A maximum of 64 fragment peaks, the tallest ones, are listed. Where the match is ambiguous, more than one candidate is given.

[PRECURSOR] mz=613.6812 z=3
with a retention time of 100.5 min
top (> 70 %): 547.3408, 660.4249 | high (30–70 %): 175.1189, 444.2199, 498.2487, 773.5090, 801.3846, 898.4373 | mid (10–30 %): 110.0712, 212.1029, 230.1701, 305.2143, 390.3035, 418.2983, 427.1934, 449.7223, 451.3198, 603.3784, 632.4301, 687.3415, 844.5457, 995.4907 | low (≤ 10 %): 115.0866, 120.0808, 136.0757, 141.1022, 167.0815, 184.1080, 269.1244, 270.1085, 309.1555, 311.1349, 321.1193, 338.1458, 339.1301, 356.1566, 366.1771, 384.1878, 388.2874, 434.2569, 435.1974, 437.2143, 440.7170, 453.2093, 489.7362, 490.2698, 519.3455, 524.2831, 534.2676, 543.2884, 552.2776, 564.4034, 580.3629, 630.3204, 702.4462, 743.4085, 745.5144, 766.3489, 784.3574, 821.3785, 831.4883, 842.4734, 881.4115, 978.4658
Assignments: 175.1189: y1, 444.2199: y4, 543.2884: y5, 630.3204: y6, 687.3415: y7, 801.3846: y8, 898.4373: y9, 449.7223: y9++, 995.4907: y10, 498.2487: y10++, 418.2983: b1, 547.3408: b2, 660.4249: b3, 773.5090: b4, 844.5457: b5, 427.1934: y4-NH3, 784.3574: y8-NH3, 881.4115: y9-NH3, 440.7170: y9-H2O++, 978.4658: y10-NH3, 489.7362: y10-NH3++, 390.3035: a1, 519.3455: a2, 632.4301: a3, 745.5144: a4, 184.1080: int. PN-CO, 212.1029: int. PN, 269.1244: int. PNG, 270.1085: int. PGD, 309.1555: int. PPN, 356.1566: int. PNGS, 366.1771: int. PPNG, 453.2093: int. PPNGS, 552.2776: int. PPNGSV, 305.2143: whole tag
Match: (tmtpro)-IEILAPPNGSVPGDR 0.99
Elemental formula: C75[13C]7H136N20[15N]2O25 | Calculated mass: 1838.0223 Da | Matched intensity: 80% | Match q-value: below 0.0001 | From protein: Aminoacyl tRNA synthase complex-interacting multifunctional protein 1 (AIMP1, Q12904) | Position in protein: 236-250 | Protein's organism: Homo sapiens | Neutral mass: 1838.022 Da

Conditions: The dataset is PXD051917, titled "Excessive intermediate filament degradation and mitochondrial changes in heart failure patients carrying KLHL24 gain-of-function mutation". This one is from Homo sapiens. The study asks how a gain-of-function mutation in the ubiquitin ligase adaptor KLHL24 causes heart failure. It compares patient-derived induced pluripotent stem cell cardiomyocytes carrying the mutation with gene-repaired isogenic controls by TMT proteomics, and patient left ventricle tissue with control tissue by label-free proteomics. enzyme=trypsin. Data were collected with HCD fragmentation on Orbitrap Exploris 480.